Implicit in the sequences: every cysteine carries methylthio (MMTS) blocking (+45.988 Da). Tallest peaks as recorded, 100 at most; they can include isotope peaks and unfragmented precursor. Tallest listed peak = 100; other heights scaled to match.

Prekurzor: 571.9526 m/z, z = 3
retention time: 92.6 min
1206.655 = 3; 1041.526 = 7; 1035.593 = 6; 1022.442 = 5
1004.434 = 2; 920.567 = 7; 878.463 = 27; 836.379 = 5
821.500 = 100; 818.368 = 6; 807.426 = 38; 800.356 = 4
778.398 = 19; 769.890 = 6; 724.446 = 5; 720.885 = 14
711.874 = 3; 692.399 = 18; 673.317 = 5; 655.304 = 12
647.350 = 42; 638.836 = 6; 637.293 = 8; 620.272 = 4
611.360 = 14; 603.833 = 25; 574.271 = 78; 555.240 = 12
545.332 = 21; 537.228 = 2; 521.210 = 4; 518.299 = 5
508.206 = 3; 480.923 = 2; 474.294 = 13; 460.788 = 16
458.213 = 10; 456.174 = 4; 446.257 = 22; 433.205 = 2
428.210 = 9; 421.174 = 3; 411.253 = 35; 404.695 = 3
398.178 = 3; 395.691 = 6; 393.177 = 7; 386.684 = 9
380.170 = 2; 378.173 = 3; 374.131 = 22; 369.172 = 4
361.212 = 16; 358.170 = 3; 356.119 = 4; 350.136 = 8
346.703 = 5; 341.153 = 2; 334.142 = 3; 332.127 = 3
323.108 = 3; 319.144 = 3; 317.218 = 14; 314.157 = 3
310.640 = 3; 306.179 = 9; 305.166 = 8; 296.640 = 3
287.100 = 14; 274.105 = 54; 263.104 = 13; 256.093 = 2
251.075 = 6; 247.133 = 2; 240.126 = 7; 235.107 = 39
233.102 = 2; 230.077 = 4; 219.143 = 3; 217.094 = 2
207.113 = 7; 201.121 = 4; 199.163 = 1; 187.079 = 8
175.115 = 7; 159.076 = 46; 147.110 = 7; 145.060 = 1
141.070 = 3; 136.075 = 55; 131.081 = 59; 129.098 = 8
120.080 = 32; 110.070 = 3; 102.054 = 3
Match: SADFSGNDVPLHISVR 90%
Share of listed intensity explained: 54%
Cleavages seen: 9 of 15
Residues whose order the peaks leave open: S1-A2, G6-N7, H12-R16
Ions assigned: y5 at 611.360, y6 at 724.446, y7 at 821.500, y7^2+ at 411.253, y8 at 920.567, y8^2+ at 460.788, y9 at 1035.593, y9^2+ at 518.299, y11 at 1206.655, y11^2+ at 603.833, y12^2+ at 647.350, y13^2+ at 720.885, y13^3+ at 480.923, y14^2+ at 778.398, b2 at 159.076, b3 at 274.105, b4 at 421.174, b5 at 508.206, y12-17^2+ at 638.836, y13-18^2+ at 711.874, y14-17^2+ at 769.890, b3-18 at 256.093, a2 at 131.081, a4 at 393.177, internal SG at 145.060, internal FS-28 at 207.113, internal ND at 230.077, internal FS at 235.107, internal DF at 263.104, internal GND at 287.100, internal ADF at 334.142, internal DFS at 350.136, internal SGND at 374.131, imm. H at 110.070, imm. F at 120.080

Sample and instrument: Organism: Heligmosomoides polygyrus bakeri. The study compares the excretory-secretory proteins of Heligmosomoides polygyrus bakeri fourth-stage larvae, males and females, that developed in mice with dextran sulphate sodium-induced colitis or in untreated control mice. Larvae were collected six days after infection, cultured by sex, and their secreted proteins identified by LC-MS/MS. Peptides were generated by digestion with trypsin. Instrument for these spectra: LTQ Orbitrap Elite.